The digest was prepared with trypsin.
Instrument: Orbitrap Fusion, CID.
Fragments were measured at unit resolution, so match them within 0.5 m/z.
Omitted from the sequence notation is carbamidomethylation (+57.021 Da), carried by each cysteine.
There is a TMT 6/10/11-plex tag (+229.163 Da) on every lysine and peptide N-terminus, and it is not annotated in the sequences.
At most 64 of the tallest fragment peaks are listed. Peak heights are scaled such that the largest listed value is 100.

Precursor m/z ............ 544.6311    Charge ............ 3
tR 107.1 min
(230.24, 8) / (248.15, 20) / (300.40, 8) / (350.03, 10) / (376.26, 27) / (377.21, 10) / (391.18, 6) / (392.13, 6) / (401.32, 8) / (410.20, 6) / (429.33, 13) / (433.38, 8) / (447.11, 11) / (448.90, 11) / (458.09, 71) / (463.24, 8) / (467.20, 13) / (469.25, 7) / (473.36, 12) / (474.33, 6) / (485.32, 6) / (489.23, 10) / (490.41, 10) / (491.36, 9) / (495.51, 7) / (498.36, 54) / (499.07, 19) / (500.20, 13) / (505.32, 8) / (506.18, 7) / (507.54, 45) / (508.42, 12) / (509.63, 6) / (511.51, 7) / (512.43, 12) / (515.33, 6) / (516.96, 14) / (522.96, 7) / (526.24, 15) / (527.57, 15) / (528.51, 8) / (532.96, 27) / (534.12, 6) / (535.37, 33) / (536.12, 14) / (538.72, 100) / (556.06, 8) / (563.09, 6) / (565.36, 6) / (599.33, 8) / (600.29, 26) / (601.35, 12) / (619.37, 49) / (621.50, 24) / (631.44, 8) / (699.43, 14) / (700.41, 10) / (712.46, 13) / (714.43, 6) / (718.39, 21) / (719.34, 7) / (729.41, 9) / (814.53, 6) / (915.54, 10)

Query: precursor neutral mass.
1630.871 Da, obtained as 3 × (m/z − 1.00728).

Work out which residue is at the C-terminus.
R, that is, arginine.

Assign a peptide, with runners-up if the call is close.
AEAVVNTVDISER (0.98)

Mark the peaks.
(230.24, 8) [none] / (248.15, 20) [none] / (300.40, 8) [none] / (350.03, 10) [none] / (376.26, 27) [none] / (377.21, 10) [none] / (391.18, 6) [y3] / (392.13, 6) [none] / (401.32, 8) [none] / (410.20, 6) [y7^2] / (429.33, 13) [none] / (433.38, 8) [none] / (447.11, 11) [none] / (448.90, 11) [b7-H2O^2] / (458.09, 71) [b7^2] / (463.24, 8) [none] / (467.20, 13) [y8^2] / (469.25, 7) [none] / (473.36, 12) [a3] / (474.33, 6) [none] / (485.32, 6) [none] / (489.23, 10) [none] / (490.41, 10) [none] / (491.36, 9) [none] / (495.51, 7) [none] / (498.36, 54) [b8-H2O^2] / (499.07, 19) [none] / (500.20, 13) [none] / (505.32, 8) [none] / (506.18, 7) [none] / (507.54, 45) [b8^2] / (508.42, 12) [none] / (509.63, 6) [none] / (511.51, 7) [none] / (512.43, 12) [none] / (515.33, 6) [none] / (516.96, 14) [y9^2] / (522.96, 7) [none] / (526.24, 15) [none] / (527.57, 15) [none] / (528.51, 8) [none] / (532.96, 27) [none] / (534.12, 6) [none] / (535.37, 33) [none] / (536.12, 14) [none] / (538.72, 100) [parent-H2O^3] / (556.06, 8) [b9-H2O^2] / (563.09, 6) [none] / (565.36, 6) [none] / (599.33, 8) [none] / (600.29, 26) [b4] / (601.35, 12) [b4 isotope] / (619.37, 49) [y5] / (621.50, 24) [b10^2] / (631.44, 8) [none] / (699.43, 14) [b5] / (700.41, 10) [none] / (712.46, 13) [none] / (714.43, 6) [none] / (718.39, 21) [y6] / (719.34, 7) [y6 isotope] / (729.41, 9) [b12^2] / (814.53, 6) [none] / (915.54, 10) [none]

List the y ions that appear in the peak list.
y3, y5, y6, y7, y8 and y9.

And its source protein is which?
pre-rRNA 2'-O-ribose RNA methyltransferase FTSJ3 (FTSJ3, Q8IY81), residues 764 to 776.

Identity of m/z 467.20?
m/z 467.20 is identified as y8^2, representing the last 8 residues (NTVDISER), charge 2+.